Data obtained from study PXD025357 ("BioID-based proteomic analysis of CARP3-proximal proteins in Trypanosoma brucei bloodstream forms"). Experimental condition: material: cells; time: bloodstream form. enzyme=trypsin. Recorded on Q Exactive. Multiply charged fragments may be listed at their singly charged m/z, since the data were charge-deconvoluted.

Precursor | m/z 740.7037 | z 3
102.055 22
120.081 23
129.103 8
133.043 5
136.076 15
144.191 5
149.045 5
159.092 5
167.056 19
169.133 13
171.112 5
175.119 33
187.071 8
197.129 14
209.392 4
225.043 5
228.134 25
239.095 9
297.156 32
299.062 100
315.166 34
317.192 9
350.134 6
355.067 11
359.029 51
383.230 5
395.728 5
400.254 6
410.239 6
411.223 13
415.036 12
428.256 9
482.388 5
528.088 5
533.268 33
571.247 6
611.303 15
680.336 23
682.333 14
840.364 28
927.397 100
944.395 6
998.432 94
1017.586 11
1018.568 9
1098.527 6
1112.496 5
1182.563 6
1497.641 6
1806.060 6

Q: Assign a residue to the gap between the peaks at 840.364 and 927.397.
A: The difference is 87.033, which corresponds to serine (S), residue mass 87.032.

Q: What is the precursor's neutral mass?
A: The calculation (m/z − 1.00728) × 3 returns 2219.089 Da.

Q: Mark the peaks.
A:
- y1 +R, 175.119
- y3 +AA, 317.192
- y5 +SE, 533.268
- y6 +F, 680.336
- y7 +C(cam), 840.364
- y8 +S, 927.397
- y9 +A, 998.432
- y11 +AL, 1182.563
- y14 +DAE, 1497.641
- b2 +IN, 228.134
- b3 +S, 315.166
- b4 +L, 428.256
- b3-H2O, 297.156
- b4-H2O, 410.239
- b4-NH3, 411.223
- a4, 400.254
- int PV-CO, 169.133
- int DA, 187.071
- int PV, 197.129
- int PVVDAE, 611.303
- immonium E, 102.055
- immonium F, 120.081
- immonium C(cam), 133.043

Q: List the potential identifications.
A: INSLPVVDAEALASC(cam)FSEAAR [very high, 99%]

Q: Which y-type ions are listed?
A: y1, y3, y5, y6, y7, y8, y9, y11 and y14.

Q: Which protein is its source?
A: Dipeptidyl-peptidase 8-like serine peptidase (Tb10.6k15.3800, Q38AR6), residues 347 to 367.